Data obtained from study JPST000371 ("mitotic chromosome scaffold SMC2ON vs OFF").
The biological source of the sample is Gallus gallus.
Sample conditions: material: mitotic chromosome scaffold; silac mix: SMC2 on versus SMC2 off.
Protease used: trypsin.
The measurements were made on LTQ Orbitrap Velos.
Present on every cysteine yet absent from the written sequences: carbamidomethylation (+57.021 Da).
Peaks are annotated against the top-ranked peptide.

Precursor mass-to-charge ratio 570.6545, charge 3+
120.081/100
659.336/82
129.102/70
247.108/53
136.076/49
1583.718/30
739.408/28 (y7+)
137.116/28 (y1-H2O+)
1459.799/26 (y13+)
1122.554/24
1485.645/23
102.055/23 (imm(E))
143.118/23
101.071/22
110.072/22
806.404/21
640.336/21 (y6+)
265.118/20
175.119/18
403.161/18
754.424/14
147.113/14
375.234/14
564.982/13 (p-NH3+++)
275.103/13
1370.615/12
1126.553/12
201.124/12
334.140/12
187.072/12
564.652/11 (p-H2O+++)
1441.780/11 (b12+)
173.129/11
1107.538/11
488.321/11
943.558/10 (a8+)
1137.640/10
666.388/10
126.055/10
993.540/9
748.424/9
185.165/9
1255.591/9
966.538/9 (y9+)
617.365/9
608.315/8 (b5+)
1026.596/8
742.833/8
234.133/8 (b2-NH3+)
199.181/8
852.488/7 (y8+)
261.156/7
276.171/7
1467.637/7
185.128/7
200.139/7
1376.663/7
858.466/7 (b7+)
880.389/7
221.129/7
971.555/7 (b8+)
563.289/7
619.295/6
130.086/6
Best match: NK[Label:13C(6)15N(2)]EEVK[Label:13C(6)15N(2)]NIVEELGGK[Label:13C(6)15N(2)]
Chance of being right: 90%
Monoisotopic mass: 1708.9422 Da
Error: -0.3 ppm
Intensity explained: 20%
Bonds covered: 7 of 14
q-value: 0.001
Measured neutral mass: 1708.942 Da
Order not fixed by the main ion series: N1-K2, E3-V5, E10-L12, G13-K15